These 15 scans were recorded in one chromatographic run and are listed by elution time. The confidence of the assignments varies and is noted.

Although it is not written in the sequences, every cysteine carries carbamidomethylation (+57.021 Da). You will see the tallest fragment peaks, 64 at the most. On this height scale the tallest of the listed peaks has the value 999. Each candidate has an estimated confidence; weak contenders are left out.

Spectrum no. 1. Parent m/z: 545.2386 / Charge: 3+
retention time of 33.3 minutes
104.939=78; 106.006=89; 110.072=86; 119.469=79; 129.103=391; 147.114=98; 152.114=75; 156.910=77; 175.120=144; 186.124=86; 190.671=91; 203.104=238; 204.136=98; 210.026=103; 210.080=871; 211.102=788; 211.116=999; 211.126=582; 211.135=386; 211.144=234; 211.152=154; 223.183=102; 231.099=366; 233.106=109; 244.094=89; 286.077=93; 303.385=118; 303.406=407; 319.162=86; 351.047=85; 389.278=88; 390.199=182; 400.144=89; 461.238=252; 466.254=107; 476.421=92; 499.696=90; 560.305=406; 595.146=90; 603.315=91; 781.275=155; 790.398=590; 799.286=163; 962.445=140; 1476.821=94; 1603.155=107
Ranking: not identified

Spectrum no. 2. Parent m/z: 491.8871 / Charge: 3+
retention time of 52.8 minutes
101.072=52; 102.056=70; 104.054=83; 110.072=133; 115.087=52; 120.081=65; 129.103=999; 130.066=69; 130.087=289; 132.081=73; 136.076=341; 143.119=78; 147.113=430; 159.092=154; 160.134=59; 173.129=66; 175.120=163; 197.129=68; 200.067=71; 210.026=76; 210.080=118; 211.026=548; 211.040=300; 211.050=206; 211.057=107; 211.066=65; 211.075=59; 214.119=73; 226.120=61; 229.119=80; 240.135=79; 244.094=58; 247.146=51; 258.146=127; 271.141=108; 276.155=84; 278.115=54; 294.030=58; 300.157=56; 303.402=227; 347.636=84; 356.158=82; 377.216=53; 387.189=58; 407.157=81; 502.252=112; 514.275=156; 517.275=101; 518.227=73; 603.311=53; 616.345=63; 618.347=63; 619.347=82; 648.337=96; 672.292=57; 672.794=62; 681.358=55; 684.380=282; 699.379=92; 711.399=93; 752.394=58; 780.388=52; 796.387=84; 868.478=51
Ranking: unassigned

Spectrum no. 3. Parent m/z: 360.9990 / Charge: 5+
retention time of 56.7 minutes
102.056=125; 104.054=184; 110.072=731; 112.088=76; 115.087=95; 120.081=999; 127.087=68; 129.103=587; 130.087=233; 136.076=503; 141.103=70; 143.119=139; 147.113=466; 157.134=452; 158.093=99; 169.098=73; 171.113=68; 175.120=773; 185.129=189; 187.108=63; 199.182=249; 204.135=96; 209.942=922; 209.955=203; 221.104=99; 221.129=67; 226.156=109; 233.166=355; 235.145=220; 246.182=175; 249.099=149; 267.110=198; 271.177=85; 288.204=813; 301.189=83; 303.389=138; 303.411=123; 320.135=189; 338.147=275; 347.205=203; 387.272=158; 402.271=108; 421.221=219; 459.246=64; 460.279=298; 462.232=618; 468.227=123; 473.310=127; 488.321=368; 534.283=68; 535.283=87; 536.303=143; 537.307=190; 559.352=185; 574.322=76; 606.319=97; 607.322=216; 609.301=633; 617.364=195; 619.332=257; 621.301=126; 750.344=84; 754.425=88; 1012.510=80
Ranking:
- ILAEHPKEEHETVIR [0.99]
Molecular formula: C79H129N23O25 | Calculated monoisotopic mass: 1799.9530 Da
Fragment ions: 102.056: immonium E | 110.072: immonium H | 112.088: immonium R-NH3 | 158.093: y1-NH3 | 175.120: y1 | 199.182: a2 | 271.177: y2-NH3 | 288.204: y2 | 320.135: int. AEH-H2O | 338.147: int. AEH | 387.272: y3 | 488.321: y4 | 617.364: y5 | 619.332: y10 2+ | 621.301: int. PKEEH | 750.344: int. PKEEHE | 754.425: y6 | 1012.510: y8

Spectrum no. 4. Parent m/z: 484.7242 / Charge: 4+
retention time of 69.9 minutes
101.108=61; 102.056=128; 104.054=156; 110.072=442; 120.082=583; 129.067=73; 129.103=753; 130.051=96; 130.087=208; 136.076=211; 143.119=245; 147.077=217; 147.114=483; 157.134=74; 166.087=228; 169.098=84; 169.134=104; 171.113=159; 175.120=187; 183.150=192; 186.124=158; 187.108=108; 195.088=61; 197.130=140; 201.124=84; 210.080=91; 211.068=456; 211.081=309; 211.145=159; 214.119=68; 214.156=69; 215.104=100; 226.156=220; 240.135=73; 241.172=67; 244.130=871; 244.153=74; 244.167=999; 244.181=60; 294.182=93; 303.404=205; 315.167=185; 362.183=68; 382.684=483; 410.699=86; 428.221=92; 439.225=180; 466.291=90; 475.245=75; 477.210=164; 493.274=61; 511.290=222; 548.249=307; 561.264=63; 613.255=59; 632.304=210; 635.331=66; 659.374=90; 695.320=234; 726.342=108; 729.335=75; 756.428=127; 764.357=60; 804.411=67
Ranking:
- (-17.03)-QIHDAFMNHKDEQDPK [0.90]
Molecular formula: C83H122N24O28S | Calculated monoisotopic mass: 1934.8581 Da
Fragment ions: 101.108: immonium K | 102.056: immonium E | 104.054: immonium M | 110.072: immonium H | 120.082: immonium F | 129.103: y1-H2O | 130.087: y1-NH3 | 147.114: y1 | 197.130: a2 | 226.156: y2-H2O | 244.130: y4 2+ | 244.167: y2 | 362.183: b3 | 477.210: b4 | 548.249: b5 | 695.320: b6

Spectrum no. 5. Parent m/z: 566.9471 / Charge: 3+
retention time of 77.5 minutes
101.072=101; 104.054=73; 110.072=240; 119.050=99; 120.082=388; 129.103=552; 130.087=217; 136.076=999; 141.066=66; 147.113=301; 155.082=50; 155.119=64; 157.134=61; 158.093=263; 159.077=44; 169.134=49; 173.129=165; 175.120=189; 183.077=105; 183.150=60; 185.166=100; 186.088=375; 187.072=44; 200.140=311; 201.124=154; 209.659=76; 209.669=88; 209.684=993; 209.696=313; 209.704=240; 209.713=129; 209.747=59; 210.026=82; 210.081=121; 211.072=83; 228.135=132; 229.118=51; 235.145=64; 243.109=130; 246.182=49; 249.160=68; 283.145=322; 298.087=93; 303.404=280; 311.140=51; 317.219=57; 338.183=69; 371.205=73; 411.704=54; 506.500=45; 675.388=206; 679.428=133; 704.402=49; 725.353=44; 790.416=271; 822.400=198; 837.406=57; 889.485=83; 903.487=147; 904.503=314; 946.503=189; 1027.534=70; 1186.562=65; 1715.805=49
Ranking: no confident match

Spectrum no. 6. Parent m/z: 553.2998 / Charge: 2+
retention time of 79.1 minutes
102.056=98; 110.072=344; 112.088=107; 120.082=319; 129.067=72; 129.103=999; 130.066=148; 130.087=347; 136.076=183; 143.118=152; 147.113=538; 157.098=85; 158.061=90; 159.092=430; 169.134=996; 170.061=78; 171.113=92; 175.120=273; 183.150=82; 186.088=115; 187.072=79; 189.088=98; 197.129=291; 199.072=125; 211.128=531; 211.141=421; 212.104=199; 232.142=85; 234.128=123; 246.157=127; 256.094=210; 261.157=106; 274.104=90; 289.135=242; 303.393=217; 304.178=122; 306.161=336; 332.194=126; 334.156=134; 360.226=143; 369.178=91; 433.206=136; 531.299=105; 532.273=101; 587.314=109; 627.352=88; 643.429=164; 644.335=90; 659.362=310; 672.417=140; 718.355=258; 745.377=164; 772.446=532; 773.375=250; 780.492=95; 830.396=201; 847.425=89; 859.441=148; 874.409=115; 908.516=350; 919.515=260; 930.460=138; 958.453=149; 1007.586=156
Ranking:
- WFLQNNKR [0.85]
Molecular formula: C51H76N16O12 | Calculated monoisotopic mass: 1104.5829 Da
Fragment ions: 112.088: immonium R-NH3 | 120.082: immonium F | 159.092: immonium W | 175.120: y1 | 306.161: a2 | 334.156: b2 | 531.299: y4 | 659.362: y5 | 772.446: y6 | 919.515: y7
Likely co-fragmented peptide: RFPWGEGQK, 2+, precursor 552.79. Ions: 147.113: y1 | 304.178: b2 | 332.194: y3 | 587.314: b4 | 644.335: b5 | 773.375: b6 | 830.396: b7 | 958.453: b8

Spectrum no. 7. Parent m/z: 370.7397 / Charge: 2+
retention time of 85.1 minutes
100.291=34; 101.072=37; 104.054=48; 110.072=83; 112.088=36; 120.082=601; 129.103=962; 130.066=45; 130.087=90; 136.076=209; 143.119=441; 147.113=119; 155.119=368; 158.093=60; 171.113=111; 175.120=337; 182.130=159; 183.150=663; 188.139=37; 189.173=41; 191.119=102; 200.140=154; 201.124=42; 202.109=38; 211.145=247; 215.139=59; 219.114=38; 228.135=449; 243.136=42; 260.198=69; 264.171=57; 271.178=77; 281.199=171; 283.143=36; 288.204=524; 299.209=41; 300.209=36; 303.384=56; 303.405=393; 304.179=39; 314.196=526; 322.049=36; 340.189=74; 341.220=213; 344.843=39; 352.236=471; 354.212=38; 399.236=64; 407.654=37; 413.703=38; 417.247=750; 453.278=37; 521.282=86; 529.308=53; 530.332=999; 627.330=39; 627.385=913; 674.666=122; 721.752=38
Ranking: unknown

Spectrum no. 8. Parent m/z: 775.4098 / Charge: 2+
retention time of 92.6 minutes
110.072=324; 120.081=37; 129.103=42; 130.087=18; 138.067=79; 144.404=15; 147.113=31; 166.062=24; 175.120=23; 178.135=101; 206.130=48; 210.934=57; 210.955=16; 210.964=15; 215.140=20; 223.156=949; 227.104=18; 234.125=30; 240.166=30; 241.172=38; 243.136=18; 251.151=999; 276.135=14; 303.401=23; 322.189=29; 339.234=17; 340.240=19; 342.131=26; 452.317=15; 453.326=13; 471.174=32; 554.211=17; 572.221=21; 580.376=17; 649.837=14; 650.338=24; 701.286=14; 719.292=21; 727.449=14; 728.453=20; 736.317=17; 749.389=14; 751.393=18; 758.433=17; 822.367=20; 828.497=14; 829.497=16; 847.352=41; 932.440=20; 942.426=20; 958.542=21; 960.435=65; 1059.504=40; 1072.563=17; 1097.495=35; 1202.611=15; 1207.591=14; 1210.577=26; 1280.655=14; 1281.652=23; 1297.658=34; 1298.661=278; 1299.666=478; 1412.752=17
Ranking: no reliable match

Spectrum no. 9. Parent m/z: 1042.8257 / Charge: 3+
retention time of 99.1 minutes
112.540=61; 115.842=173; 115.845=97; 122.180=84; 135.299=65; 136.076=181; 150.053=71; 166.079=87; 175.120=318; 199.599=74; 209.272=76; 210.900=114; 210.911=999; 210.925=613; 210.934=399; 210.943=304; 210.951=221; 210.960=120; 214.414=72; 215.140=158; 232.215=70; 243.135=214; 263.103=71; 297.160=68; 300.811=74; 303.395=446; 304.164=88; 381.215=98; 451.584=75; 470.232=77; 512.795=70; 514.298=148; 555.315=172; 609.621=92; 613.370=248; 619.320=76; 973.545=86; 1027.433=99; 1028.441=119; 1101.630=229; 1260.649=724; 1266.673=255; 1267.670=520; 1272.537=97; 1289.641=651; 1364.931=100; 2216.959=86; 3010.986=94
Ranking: no peptide assigned

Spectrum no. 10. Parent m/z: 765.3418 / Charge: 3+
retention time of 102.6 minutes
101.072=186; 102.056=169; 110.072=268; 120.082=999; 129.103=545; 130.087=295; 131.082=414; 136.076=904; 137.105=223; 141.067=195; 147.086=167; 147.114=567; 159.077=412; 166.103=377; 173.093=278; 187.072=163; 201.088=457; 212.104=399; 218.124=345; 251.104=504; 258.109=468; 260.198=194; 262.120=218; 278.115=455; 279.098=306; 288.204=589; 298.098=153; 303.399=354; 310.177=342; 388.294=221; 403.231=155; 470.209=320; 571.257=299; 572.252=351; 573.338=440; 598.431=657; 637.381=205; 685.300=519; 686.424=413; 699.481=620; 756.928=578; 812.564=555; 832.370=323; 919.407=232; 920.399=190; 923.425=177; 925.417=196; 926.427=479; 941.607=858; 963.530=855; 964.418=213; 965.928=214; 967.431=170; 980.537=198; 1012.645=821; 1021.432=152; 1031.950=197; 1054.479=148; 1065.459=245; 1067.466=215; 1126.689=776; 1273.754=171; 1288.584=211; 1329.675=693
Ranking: none found
Part of the spectrum fits: EGAFNAEITPIKLK, 2+, precursor 765.93. Ions: 147.114: y1 | 187.072: b2 | 258.109: b3 | 260.198: y2 | 388.294: y3 | 598.431: y5 | 699.481: y6 | 812.564: y7 | 941.607: y8 | 1012.645: y9 | 1126.689: y10 | 1273.754: y11

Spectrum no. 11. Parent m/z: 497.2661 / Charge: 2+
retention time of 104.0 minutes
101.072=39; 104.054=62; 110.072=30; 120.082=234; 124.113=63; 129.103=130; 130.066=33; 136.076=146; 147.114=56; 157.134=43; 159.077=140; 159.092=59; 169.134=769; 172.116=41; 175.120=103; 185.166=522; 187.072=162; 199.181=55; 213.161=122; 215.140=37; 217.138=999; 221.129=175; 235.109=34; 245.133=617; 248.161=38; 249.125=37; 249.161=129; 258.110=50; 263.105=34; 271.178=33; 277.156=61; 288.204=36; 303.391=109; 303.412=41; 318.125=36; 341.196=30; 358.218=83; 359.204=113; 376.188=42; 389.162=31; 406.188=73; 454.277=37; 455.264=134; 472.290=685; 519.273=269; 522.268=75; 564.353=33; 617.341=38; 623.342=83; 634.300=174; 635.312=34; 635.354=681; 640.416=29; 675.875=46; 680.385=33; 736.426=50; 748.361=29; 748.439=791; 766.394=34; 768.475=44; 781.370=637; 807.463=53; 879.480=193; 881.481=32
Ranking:
- LVFDLACR [0.90]
Molecular formula: C44H72N12O12S | Calculated monoisotopic mass: 992.5113 Da
Fragment ions: 120.082: immonium F | 175.120: y1 | 185.166: a2 | 213.161: b2 | 318.125: y2-NH3 | 376.188: int. FDL | 389.162: y3-NH3 | 406.188: y3 | 519.273: y4 | 634.300: y5 | 781.370: y6
Likely co-fragmented peptide: IMLYPSRI, 2+, precursor 496.79. Ions: 245.133: b2 | 288.204: y2 | 358.218: b3 | 472.290: y4 | 635.354: y5 | 748.439: y6 | 879.480: y7

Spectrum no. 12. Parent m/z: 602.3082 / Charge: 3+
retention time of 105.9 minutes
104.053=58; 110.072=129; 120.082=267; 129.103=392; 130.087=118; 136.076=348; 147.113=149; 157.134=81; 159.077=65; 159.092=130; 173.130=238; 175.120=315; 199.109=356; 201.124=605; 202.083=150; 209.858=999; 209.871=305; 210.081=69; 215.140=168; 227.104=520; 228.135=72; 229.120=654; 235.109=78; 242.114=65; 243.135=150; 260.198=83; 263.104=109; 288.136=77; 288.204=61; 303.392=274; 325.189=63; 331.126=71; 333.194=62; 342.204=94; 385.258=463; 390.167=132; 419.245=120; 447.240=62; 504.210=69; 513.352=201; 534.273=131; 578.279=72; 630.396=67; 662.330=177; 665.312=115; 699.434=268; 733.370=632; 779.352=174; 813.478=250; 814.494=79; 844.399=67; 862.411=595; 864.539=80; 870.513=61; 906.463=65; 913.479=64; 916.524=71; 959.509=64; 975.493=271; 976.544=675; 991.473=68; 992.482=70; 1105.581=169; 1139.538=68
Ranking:
- SNELKNINLNSMNWK [0.90]
Molecular formula: C77H125N23O25S | Calculated monoisotopic mass: 1803.8938 Da
Fragment ions: 104.053: immonium M | 129.103: y1-H2O | 130.087: y1-NH3 | 147.113: y1 | 159.092: immonium W | 202.083: b2 | 331.126: b3 | 333.194: y2 | 447.240: y3 | 578.279: y4 | 665.312: y5 | 779.352: y6 | 913.479: b8

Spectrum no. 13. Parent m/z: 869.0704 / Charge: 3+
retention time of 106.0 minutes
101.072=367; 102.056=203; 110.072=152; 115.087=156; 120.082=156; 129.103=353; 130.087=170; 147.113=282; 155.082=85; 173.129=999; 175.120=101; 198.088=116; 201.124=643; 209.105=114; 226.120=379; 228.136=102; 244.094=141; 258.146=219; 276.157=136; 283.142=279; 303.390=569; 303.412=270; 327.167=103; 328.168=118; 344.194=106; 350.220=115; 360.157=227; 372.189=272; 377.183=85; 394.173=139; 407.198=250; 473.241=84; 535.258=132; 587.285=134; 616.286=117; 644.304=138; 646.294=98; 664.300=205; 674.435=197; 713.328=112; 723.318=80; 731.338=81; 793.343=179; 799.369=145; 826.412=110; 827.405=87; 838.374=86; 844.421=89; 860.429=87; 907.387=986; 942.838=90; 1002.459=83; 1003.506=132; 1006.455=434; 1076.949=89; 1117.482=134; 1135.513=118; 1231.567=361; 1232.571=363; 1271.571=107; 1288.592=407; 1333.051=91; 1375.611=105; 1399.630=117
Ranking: no peptide assigned

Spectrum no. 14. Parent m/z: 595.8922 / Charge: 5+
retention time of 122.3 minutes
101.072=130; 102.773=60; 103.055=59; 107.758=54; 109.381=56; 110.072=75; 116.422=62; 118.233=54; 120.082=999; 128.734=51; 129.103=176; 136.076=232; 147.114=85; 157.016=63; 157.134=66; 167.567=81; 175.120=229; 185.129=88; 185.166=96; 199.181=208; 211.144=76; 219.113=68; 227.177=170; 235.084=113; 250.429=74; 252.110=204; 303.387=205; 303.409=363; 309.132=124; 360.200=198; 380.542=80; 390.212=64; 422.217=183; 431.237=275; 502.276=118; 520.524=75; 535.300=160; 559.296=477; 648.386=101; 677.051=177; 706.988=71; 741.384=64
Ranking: no peptide assigned

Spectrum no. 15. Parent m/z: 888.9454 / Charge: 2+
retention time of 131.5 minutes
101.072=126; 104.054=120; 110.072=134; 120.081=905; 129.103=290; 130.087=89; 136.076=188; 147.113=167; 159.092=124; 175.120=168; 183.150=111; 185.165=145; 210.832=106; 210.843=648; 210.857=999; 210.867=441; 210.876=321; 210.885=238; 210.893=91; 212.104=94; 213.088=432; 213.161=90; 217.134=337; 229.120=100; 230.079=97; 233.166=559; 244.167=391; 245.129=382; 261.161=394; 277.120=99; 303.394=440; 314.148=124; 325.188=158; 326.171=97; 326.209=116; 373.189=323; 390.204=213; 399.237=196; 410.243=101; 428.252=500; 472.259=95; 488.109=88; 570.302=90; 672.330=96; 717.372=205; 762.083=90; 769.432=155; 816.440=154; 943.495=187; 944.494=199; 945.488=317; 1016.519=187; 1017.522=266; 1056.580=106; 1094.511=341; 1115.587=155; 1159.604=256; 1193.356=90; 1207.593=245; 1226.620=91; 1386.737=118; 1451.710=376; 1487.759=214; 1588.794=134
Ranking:
- DPIPFLTEEDQTLMK [0.70]
Fragment ions: 101.072: immonium Q | 104.054: immonium M | 120.081: immonium F | 129.103: y1-H2O | 130.087: y1-NH3 | 147.113: y1 | 213.088: b2 | 326.171: b3 | 570.302: b5 | 717.372: y6-H2O | 1094.511: y9 | 1207.593: y10 | 1451.710: y12

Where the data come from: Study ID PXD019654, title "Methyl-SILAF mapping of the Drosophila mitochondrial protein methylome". Species: Drosophila melanogaster. Cleaved with trypsin. Fragmentation used: HCD.